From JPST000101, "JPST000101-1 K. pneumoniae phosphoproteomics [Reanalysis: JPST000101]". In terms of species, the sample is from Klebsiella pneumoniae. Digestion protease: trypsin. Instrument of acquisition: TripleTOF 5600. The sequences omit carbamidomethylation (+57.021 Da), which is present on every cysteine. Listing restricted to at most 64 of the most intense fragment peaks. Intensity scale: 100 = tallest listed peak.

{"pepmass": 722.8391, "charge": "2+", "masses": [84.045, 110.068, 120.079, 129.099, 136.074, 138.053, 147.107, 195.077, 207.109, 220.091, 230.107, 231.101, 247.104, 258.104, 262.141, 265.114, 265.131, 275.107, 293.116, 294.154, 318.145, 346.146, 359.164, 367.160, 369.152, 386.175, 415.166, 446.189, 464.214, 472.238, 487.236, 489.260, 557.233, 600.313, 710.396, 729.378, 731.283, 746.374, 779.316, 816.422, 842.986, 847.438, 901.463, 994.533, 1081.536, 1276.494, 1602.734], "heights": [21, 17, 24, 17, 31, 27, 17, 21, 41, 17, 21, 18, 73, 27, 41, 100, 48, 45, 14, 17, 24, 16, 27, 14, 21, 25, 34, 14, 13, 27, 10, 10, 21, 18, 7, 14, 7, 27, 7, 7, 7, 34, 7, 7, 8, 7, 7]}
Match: EYASFTQEQVDK
Certainty: probable
Competing matches: none in contention
Monoisotopic mass: 1443.6518 Da | Share of listed intensity explained: 39% | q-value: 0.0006 | Neutral mass: 1443.664 Da | Order taken from the database: E1-Y2, S4-F5, Q7-E8, Q9-V10, D11-K12
Assigned peaks: {"265.114": "a2", "275.107": "b2-18", "262.141": "y2", "847.438": "y7", "136.074": "imm Y", "746.374": "y6", "472.238": "y4-17", "120.079": "imm F", "84.045": "imm E-18", "600.313": "y5-18", "346.146": "b3-18", "293.116": "b2", "489.260": "y4", "1081.536": "y9"}